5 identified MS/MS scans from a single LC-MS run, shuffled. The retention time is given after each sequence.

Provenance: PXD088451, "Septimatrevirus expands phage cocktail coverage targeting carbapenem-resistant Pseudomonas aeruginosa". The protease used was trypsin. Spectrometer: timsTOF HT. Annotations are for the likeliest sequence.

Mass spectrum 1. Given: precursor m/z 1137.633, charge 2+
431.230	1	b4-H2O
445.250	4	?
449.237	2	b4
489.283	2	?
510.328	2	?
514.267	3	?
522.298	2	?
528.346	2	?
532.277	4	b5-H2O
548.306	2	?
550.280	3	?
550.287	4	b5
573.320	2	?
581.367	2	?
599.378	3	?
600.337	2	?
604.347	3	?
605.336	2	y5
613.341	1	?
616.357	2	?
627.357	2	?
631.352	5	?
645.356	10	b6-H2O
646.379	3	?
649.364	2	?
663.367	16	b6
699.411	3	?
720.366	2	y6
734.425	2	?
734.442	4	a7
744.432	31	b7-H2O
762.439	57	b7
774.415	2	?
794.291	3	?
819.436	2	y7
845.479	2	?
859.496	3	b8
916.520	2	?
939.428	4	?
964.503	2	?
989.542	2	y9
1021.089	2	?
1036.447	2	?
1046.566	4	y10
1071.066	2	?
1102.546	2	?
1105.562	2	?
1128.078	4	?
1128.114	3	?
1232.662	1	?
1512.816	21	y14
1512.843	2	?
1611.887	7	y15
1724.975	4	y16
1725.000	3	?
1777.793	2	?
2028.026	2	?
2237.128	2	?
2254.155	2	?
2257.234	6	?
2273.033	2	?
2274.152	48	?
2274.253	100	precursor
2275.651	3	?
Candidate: AYTLTLVPQLQGGLVDGM[Oxidation]ILR, firm
Recorded at 94.9 min

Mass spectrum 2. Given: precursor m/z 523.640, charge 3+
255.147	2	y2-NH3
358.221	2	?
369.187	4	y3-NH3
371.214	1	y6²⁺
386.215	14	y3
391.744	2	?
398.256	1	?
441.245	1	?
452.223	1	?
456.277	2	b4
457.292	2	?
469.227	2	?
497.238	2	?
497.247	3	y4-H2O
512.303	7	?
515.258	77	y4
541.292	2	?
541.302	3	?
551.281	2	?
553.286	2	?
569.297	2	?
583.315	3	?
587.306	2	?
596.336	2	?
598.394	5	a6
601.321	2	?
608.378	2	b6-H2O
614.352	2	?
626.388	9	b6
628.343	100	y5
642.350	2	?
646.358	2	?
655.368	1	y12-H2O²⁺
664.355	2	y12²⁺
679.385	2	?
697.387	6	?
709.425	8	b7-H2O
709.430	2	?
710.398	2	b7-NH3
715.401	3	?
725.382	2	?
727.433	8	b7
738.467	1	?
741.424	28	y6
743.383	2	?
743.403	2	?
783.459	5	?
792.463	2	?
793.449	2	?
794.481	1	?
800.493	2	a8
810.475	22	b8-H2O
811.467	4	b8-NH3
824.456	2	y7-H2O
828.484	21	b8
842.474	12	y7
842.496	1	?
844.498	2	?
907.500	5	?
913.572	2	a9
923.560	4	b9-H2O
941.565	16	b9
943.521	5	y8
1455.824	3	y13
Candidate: IKVN[Deamidated]GITTLIENPR, good
Recorded at 67.7 min

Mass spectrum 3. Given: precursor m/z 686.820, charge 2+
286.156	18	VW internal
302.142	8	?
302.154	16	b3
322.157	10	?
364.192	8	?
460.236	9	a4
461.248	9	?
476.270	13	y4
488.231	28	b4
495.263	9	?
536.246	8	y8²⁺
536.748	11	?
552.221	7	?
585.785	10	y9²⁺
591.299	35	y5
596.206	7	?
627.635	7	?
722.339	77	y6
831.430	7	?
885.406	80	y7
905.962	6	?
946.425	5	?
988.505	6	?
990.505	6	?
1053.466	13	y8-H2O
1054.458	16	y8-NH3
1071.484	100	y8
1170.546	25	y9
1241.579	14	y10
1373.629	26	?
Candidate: MAVWYMDIDTK, firm
Recorded at 76.5 min

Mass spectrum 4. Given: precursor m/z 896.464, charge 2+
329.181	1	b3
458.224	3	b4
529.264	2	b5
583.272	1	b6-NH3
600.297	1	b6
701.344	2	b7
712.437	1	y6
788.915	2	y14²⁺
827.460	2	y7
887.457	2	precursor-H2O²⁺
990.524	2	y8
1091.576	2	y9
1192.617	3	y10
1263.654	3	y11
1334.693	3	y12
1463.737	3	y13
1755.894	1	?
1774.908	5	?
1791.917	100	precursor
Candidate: NTLEAATTYN[Deamidated]HTLITK, firm
Recorded at 55.0 min

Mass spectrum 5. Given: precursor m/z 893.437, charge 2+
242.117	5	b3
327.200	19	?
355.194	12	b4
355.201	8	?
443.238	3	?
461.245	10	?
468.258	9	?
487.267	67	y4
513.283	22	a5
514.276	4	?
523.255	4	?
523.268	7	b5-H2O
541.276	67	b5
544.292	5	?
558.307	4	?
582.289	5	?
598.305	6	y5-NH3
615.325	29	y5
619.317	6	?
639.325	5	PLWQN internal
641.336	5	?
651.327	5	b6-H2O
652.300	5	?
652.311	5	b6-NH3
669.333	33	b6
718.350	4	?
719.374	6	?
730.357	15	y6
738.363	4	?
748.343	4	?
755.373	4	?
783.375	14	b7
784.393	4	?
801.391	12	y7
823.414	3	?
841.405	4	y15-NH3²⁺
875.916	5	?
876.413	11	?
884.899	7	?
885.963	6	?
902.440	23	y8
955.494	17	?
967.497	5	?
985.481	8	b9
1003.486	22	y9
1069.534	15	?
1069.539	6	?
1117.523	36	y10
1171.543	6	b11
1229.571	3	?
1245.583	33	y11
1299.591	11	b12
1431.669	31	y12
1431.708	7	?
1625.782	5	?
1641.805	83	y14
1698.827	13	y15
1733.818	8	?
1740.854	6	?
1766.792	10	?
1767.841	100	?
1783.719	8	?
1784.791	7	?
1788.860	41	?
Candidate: SGPLWQNTTADQPGWK, firm
Recorded at 62.3 min